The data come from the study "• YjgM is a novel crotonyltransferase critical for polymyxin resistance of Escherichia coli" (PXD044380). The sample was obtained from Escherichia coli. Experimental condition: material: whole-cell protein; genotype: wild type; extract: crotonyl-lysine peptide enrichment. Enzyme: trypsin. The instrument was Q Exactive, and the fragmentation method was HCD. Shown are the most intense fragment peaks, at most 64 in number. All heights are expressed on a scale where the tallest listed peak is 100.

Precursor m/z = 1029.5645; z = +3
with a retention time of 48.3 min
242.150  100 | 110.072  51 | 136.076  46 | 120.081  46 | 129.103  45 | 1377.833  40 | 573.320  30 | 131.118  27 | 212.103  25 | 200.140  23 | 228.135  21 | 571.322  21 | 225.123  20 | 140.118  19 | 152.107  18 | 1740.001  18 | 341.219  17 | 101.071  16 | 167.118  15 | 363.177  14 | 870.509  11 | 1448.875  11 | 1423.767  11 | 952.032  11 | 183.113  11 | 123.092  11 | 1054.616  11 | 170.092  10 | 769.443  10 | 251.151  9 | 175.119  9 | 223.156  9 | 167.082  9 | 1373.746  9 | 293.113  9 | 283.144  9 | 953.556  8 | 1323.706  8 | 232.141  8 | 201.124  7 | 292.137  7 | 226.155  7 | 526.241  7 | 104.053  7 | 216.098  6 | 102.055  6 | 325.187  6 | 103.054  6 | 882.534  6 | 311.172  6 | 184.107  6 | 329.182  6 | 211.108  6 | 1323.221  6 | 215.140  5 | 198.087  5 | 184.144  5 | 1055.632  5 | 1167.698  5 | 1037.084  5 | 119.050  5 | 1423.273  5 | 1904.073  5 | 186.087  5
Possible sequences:
  IQVTGSEGELGIYPGHAPLLTAIK(cr)PGMIR (prob. 99%)
Molecular formula: C140H228N36O40S | Precursor error: +2.7 ppm | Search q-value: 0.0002 | Organism: Escherichia coli | Observed mass: 3085.672 Da
Annotation: b_2 (242.150); imm(H) (110.072); imm(Y) (136.076); y_12 (1377.833); y_5 (573.320); internal QV-28 (200.140); internal QV (228.135); b_2-17 (225.123); y_16 (1740.001); b_3 (341.219); imm(Q) (101.071); internal PGHA (363.177); y_16(2+) (870.509); y_13 (1448.875); y_27(2+)+i (1423.767); y_17(2+) (952.032); internal VT-18 (183.113); y_9 (1054.616); y_6 (769.443); y_1 (175.119); y_26(2+) (1373.746); y_8 (953.556); internal VT (201.124); imm(M) (104.053); imm(E) (102.055); y_7 (882.534); internal QVT-18 (311.172); internal QVT (329.182); y_25(2+) (1323.221); internal LT (215.140); y_10 (1167.698); y_19(2+) (1037.084); y_27(2+) (1423.273)